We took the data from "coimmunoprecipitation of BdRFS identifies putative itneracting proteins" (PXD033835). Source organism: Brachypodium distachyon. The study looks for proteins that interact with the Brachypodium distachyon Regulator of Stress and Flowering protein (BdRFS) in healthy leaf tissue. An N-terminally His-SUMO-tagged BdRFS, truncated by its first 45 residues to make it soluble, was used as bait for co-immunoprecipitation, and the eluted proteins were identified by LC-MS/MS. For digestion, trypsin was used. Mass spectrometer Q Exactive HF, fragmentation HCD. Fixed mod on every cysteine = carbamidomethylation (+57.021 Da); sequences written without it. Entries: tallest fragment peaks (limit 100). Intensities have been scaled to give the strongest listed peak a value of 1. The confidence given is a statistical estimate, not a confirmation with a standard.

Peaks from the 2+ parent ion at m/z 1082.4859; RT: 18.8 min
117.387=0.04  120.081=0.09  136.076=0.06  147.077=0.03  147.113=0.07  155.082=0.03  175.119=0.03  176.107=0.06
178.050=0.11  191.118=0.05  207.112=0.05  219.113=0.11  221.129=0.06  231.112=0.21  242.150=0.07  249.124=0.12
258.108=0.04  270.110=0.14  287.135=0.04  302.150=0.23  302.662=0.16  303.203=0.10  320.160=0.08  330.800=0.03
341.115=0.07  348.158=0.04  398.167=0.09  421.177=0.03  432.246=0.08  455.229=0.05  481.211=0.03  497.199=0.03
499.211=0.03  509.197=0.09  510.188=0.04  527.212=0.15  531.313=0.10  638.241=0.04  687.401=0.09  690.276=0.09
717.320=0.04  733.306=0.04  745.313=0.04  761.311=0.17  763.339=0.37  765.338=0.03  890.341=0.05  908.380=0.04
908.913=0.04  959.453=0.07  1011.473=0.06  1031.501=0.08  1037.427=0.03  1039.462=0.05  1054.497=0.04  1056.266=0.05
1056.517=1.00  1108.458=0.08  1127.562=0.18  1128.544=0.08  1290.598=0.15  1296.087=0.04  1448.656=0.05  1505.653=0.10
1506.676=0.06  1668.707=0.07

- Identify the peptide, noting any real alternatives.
  FAEPGDQEYAPPVPTCETR
Assignment confidence: 99%

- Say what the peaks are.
  y9: 1056.517
y6: 763.339
y10: 1127.562
PGDQE internal: 527.212
y11: 1290.598
PGD internal: 270.110
b2: 219.113
immonium F: 120.081
PGDQ internal: 398.167
PGDQEY internal: 690.276
a3: 320.160
b10: 1108.458
y8: 959.453
immonium Y: 136.076
a2: 191.118
b3: 348.158
y16++: 908.913
b7: 745.313
a7: 717.320
b9: 1037.427
y1: 175.119

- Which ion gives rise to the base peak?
  The annotation at m/z 1056.517 is y9, which stands for the last 9 residues (PPVPTCETR), charge 1+.

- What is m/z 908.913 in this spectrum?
  The ion observed at m/z 908.913 is y16++. It represents the last 16 residues (PGDQEYAPPVPTCETR), charge 2+.

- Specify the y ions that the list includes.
  y1, y6, y8, y9, y10, y11 and y16.